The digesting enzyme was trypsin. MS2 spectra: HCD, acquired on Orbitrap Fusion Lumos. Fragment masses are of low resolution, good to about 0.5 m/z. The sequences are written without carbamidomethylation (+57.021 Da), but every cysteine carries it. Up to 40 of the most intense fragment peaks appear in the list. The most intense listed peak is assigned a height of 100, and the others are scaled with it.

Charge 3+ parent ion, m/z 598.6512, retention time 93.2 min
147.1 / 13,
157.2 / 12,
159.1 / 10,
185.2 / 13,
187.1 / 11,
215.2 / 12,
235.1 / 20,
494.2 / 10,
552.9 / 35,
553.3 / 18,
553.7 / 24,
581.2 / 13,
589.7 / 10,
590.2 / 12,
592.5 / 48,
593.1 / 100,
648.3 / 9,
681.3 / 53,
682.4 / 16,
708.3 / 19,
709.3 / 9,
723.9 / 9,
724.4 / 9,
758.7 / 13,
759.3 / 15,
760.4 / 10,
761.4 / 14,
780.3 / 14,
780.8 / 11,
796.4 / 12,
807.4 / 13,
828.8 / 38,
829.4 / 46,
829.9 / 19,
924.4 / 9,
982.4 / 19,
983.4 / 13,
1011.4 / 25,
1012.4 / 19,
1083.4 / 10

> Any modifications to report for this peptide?
No, nothing to report.

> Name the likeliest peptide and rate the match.
HPLLDNCHVTFVTLK (99%)

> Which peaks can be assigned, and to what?
147.1 -> y1, 235.1 -> b2, 494.2 -> b8^2, 552.9 -> y9^2, 592.5 -> prec-18^3, 708.3 -> y6, 709.3 -> y6+i, 723.9 -> y12^2, 780.3 -> y13^2, 807.4 -> y7, 829.4 -> y14^2

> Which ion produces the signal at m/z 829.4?
The identity of the m/z 829.4 peak is y14^2: the last 14 residues (PLLDNCHVTFVTLK), charge 2+.